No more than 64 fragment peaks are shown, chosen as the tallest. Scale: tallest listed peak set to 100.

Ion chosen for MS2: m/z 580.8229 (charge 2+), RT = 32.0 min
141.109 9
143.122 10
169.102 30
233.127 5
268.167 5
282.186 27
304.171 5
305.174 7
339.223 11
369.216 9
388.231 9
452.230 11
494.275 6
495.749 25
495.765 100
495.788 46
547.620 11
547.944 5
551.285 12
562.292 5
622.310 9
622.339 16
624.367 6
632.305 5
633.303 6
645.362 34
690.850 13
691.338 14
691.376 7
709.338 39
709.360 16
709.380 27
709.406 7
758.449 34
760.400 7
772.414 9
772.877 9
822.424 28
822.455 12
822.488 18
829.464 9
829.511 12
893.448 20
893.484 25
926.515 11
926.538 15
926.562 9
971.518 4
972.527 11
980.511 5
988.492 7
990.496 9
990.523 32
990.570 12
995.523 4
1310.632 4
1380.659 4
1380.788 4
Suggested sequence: GIPAISAVM(ox)GTK [99%]
Elemental formula: C50H89N13O16S
Intensity explained: 41%
Bonds covered: 8 of 11
Precursor neutral mass: 1159.631 Da
Order not fixed by the main ion series: G1-I2, G10-K12
Identified fragments: 143.122 a2, 268.167 b3, 305.174 y3, 369.216 int. PAIS, 452.230 y4, 495.765 y10 2+, 551.285 y5, 622.310 y6, 645.362 y7-CH4SO, 691.338 y7-H2O, 709.360 y7, 709.406 b8, 822.424 y8, 829.464 y9-CH4SO, 893.484 y9, 926.515 y10-CH4SO, 972.527 y10-H2O, 990.523 y10

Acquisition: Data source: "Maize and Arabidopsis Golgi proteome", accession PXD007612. Species listed for the study: Arabidopsis thaliana and Zea mays. The digestion used trypsin. Acquisition instrument: TripleTOF 5600.